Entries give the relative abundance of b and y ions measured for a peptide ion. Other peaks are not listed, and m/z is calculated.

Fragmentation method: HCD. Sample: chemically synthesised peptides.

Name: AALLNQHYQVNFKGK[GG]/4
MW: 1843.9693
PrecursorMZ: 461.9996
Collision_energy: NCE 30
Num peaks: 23
131.081 6 y1²⁺
143.081 67 b2
256.166 37 b3
261.156 9 y1
297.174 9 y4²⁺
369.250 5 b4
446.272 79 y3
456.240 8 b8²⁺
520.270 16 b9²⁺
568.306 4 y13³⁺
593.341 77 y4
617.820 44 y9²⁺
681.849 13 y10²⁺
707.383 67 y5
738.871 100 y11²⁺
764.407 7 b13²⁺
795.413 82 y12²⁺
806.452 28 y6
911.473 9 b8
934.510 10 y7
1039.532 7 b9
1097.574 23 y8
1234.633 10 y9

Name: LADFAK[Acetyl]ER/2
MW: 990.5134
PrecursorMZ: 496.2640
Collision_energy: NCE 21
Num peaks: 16
175.119 3 y1
185.128 49 b2
300.155 26 b3
304.162 7 y2
346.690 2 y5²⁺
404.203 11 y6²⁺
439.722 4 y7²⁺
447.224 6 b4
474.267 21 y3
518.261 5 b5
545.304 37 y4
688.366 2 b6
692.373 27 y5
807.400 100 y6
817.409 1 b7
878.437 26 y7

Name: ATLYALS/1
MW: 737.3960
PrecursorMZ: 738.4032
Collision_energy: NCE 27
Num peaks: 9
173.092 1 b2
219.134 6 y2
286.176 14 b3
290.171 2 y3
449.239 36 b4
453.234 21 y4
520.277 100 b5
566.318 6 y5
633.361 94 b6

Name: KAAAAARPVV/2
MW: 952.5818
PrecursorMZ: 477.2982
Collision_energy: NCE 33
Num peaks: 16
200.139 14 b2
271.176 8 b3
314.207 7 y3
320.698 1 b7²⁺
342.214 7 b4
369.224 1 b8²⁺
413.251 4 b5
418.759 6 b9²⁺
470.309 3 y4
484.288 1 b6
541.346 15 y5
612.383 32 y6
640.389 3 b7
683.420 40 y7
754.457 100 y8
825.494 96 y9

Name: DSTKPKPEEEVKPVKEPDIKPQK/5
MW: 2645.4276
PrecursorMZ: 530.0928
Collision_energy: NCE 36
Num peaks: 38
147.113 46 y1
186.616 4 y3²⁺
203.066 12 b2
250.663 3 y4²⁺
275.171 7 y2
304.114 2 b3
307.205 50 y5²⁺
364.719 1 y6²⁺
372.224 100 y3
413.245 26 y7²⁺
414.207 2 b11³⁺
426.919 11 y11³⁺
432.209 2 b4
477.766 1 y8²⁺
489.256 3 b13³⁺
500.319 17 y4
502.640 2 y13³⁺
506.751 2 b9²⁺
522.279 3 b14³⁺
541.814 11 y9²⁺
564.977 2 b15³⁺
571.272 8 b10²⁺
591.348 4 y10²⁺
607.991 6 b16³⁺
613.403 8 y5
620.806 5 b11²⁺
631.682 3 y16³⁺
639.874 16 y11²⁺
657.357 5 b6
664.033 10 y17³⁺
678.685 11 b18³⁺
684.854 3 b12²⁺
728.430 4 y6
825.483 15 y7
911.483 3 b16²⁺
954.525 3 y8
995.546 3 y17²⁺
1141.537 3 b10

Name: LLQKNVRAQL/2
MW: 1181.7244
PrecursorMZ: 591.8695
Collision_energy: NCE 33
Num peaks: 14
132.102 6 y1
227.175 26 b2
355.234 7 b3
414.756 13 y7²⁺
478.785 27 y8²⁺
487.299 21 y4
526.322 5 b9²⁺
535.327 42 y9²⁺
586.367 22 y5
597.372 5 b5
700.410 96 y6
828.505 100 y7
956.564 94 y8
1069.648 9 y9

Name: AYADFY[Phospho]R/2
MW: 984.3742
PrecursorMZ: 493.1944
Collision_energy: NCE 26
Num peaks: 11
175.119 2 y1
235.108 35 b2
306.145 4 b3
376.144 2 y5²⁺
418.149 4 y2
421.172 1 b4
457.676 6 y6²⁺
565.217 19 y3
680.244 36 y4
751.281 100 y5
914.344 3 y6

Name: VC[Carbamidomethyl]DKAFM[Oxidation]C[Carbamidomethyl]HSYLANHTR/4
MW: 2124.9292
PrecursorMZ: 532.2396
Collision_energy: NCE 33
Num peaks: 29
175.119 52 y1
207.116 40 y3²⁺
260.106 27 b2
264.138 14 y4²⁺
276.167 51 y2
356.198 32 y6²⁺
361.171 9 b6²⁺
413.226 40 y3
437.730 10 y7²⁺
481.246 24 y8²⁺
527.268 64 y4
549.776 15 y9²⁺
574.265 14 b5
584.608 15 y14³⁺
598.306 100 y5
622.951 24 y15³⁺
626.749 18 b10²⁺
629.791 22 y10²⁺
676.294 77 y16³⁺
703.309 19 y11²⁺
708.281 16 b11²⁺
711.390 93 y6
721.334 63 b6
764.823 17 b12²⁺
776.843 23 y12²⁺
812.361 57 y13²⁺
874.453 46 y7
961.485 40 y8
1098.544 10 y9

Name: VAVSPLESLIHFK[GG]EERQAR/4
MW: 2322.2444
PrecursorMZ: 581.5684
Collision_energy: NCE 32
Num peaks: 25
171.113 51 b2
175.119 5 y1
270.181 8 b3
330.183 4 y5²⁺
357.213 3 b4
514.283 2 y11³⁺
515.773 3 y7²⁺
530.316 2 y4
543.294 7 y12³⁺
586.308 8 y13³⁺
589.307 10 y8²⁺
624.003 11 y14³⁺
650.686 6 b16³⁺
656.353 90 y15³⁺
657.837 29 y9²⁺
659.358 4 y5
685.364 36 y16³⁺
714.379 26 y10²⁺
770.921 14 y11²⁺
814.437 69 y12²⁺
878.958 100 y13²⁺
935.500 60 y14²⁺
975.526 4 b16²⁺
984.026 36 y15²⁺
1027.542 15 y16²⁺

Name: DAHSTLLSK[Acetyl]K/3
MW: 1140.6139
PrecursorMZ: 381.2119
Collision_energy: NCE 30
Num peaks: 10
147.113 14 y1
202.629 3 y3²⁺
259.171 6 y4²⁺
317.218 30 y2
324.130 28 b3
404.250 100 y3
411.162 12 b4
512.210 28 b5
517.334 51 y4
625.294 13 b6

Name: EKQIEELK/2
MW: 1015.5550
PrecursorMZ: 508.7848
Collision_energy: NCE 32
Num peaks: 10
147.113 49 y1
258.145 16 b2
260.197 57 y2
386.203 27 b3
389.239 13 y3
444.263 40 y7²⁺
518.282 64 y4
631.366 80 y5
757.373 5 b6
759.425 100 y6

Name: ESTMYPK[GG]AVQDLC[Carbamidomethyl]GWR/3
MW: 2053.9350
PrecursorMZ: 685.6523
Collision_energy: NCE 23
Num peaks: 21
175.119 3 y1
217.082 4 b2
318.130 4 b3
418.220 7 y3
449.170 4 b4
467.714 7 y7²⁺
517.248 4 y8²⁺
552.766 2 y9²⁺
578.250 13 y4
612.233 3 b5
673.835 3 y10²⁺
691.334 7 y5
722.362 100 y11²⁺
803.893 33 y12²⁺
806.361 17 y6
869.414 7 y13²⁺
919.937 8 y14²⁺
934.420 22 y7
963.453 2 y15²⁺
1033.488 4 y8
1104.526 4 y9